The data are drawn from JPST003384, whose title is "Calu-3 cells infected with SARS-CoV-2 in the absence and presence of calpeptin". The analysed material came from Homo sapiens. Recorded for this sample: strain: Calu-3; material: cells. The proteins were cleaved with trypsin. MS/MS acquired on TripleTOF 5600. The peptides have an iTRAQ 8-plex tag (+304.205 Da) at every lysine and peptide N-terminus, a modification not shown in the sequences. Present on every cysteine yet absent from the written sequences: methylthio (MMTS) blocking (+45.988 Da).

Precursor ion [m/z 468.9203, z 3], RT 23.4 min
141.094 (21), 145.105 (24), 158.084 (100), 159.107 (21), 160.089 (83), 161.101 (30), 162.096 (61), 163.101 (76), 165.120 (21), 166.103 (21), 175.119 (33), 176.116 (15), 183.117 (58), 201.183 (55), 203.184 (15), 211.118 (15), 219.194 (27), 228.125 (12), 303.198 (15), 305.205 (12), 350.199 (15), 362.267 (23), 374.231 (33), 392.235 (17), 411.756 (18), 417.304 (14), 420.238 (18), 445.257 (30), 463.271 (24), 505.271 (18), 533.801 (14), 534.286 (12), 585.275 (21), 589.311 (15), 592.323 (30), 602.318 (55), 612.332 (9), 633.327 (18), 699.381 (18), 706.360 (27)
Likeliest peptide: SAENPPSGSVR 0.98
Precursor mass error: +5.6 ppm
Share of listed intensity explained: 17%
Protein match: Mortality factor 4-like protein 2 (MORF4L2, Q15014)
Measured neutral mass: 1403.739 Da
Peaks accounted for:
| m/z | ion |
|---|---|
| 175.119 | y1 |
| 350.199 | y7(2+) |
| 505.271 | y5 |
| 592.323 | b3 |
| 602.318 | y6 |
| 699.381 | y7 |
| 706.360 | b4 |